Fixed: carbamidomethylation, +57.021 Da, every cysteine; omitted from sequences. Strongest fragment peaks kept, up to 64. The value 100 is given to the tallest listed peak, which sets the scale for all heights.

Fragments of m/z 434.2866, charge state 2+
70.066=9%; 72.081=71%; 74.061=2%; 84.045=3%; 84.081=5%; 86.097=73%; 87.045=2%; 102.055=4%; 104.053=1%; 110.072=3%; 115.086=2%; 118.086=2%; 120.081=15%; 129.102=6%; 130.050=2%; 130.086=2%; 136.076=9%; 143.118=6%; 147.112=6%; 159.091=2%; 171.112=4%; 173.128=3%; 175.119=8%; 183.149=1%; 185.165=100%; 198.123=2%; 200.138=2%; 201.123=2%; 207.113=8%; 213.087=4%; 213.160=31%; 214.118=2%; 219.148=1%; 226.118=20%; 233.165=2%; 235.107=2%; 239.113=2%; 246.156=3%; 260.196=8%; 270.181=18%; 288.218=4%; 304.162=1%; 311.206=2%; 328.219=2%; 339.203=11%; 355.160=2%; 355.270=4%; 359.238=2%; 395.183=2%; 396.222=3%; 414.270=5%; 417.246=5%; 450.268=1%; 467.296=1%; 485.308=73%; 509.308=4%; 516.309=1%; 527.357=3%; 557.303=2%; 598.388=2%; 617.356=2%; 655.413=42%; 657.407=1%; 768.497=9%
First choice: VLGIPQIK
Confidence: firm, 99%
Chemical formula: C41H74N10O10
Intensity explained: 80%
Precursor neutral mass: 866.559 Da
Residues the ladder does not order: P5-Q6
Interpreted peaks: a2+ = 185.165 | imm L/I = 86.097 | y4+ = 485.308 | imm V = 72.081 | y6+ = 655.413 | b2+ = 213.160 | int PQ = 226.118 | b3+ = 270.181 | int IPQ = 339.203 | y7+ = 768.497 | imm P = 70.066 | y2+ = 260.196 | y1-H2O+ = 129.102 | int LG-CO = 143.118 | y1+ = 147.112 | imm K-NH3 = 84.081 | int LG = 171.112 | imm Q-NH3 = 84.045 | int GIPQ = 396.222 | y5+ = 598.388 | y1-NH3+ = 130.086 | int PQ-CO = 198.123 | y4-H2O+ = 467.296

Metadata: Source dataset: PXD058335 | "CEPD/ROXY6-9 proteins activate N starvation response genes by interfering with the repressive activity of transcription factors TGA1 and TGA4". The sample is from Arabidopsis thaliana. Conditions of this sample: strain: Col-0; material: root; treatment: biotin 150 µM, 1 h; extract: streptavidin pull-down of biotinylated proteins. Proteins were digested with trypsin. Instrument of acquisition: Q Exactive HF. Fragments with a clear isotope pattern were recalculated as singly charged ions.